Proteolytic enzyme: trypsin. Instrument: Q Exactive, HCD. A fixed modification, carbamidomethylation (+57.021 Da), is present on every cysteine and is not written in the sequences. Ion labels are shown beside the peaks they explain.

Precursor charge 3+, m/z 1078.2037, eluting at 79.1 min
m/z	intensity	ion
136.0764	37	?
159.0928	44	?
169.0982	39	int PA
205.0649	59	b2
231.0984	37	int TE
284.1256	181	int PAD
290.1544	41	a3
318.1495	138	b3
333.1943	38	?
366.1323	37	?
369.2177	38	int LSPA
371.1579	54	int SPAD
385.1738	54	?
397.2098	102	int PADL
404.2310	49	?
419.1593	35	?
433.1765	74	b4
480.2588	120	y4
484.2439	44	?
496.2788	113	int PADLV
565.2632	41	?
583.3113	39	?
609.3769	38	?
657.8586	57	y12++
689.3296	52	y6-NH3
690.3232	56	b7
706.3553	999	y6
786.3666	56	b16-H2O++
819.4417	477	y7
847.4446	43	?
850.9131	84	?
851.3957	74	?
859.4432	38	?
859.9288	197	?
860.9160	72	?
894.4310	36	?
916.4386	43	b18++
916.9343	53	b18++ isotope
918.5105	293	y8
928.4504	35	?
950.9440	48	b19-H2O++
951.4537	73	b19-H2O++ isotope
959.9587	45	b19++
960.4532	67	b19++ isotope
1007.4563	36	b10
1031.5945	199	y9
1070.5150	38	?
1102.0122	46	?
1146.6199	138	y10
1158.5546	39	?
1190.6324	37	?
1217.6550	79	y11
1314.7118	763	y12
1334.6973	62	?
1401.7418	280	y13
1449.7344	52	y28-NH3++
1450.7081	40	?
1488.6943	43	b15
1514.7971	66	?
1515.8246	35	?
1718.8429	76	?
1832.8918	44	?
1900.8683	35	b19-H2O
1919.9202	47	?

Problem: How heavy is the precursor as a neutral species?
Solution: 3231.589 Da = 3 × (m/z − 1.00728).

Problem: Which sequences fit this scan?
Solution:
1) M[Oxidation]GIDSGLM[Oxidation]GLGHSSITELSPADLVIPEGFTR - confident, 99%